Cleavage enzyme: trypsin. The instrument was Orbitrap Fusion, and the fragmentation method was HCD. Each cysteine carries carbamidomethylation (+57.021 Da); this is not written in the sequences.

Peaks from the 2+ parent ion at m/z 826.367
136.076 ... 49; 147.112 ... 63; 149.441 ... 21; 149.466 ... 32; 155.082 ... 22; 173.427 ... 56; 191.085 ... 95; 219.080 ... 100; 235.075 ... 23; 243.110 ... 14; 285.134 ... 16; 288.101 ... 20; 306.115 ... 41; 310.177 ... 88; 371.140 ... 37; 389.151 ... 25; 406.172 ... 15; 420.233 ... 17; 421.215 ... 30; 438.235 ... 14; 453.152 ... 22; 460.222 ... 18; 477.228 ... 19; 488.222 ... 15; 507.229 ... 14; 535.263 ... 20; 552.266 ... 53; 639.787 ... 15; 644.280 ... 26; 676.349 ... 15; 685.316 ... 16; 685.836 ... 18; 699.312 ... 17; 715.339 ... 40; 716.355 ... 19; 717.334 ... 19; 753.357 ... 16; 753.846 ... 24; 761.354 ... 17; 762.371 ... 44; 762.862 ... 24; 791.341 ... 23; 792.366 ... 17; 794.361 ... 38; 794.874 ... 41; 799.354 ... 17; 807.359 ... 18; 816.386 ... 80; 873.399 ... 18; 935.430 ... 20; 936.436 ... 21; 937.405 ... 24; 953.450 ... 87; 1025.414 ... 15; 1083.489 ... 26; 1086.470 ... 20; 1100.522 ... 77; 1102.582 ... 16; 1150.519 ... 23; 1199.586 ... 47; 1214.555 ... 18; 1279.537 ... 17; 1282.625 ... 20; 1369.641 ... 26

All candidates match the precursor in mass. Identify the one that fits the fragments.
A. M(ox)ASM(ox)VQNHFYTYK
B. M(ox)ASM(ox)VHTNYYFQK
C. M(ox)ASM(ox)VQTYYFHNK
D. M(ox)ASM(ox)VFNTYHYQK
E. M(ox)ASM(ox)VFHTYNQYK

E; M(ox)ASM(ox)VFHTYNQYK. Matches (b and y ions) = 8 for A, 7 for B, 7 for C, 10 for D and 14 for E.

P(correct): 99%
Assigned peaks: [(136.076, "Y immonium"), (147.112, "y1+"), (155.082, "b2-CH4SO+"), (191.085, "a2+"), (219.080, "b2+"), (235.075, "int(SM(ox))"), (243.110, "int(NQ)"), (285.134, "int(FH)"), (288.101, "b3-H2O+"), (306.115, "b3+"), (310.177, "y2+"), (389.151, "b4-CH4SO+"), (406.172, "int(YNQ)"), (421.215, "y3-NH3+"), (438.235, "y3+"), (453.152, "b4+"), (477.228, "y7++"), (715.339, "y5+"), (717.334, "y11++"), (799.354, "y6-NH3+"), (816.386, "y6+"), (873.399, "b8-CH4SO+"), (935.430, "y7-H2O+"), (936.436, "y7-NH3+"), (937.405, "b8+"), (953.450, "y7+"), (1083.489, "y8-NH3+"), (1100.522, "y8+"), (1199.586, "y9+"), (1282.625, "y10-CH4SO+")]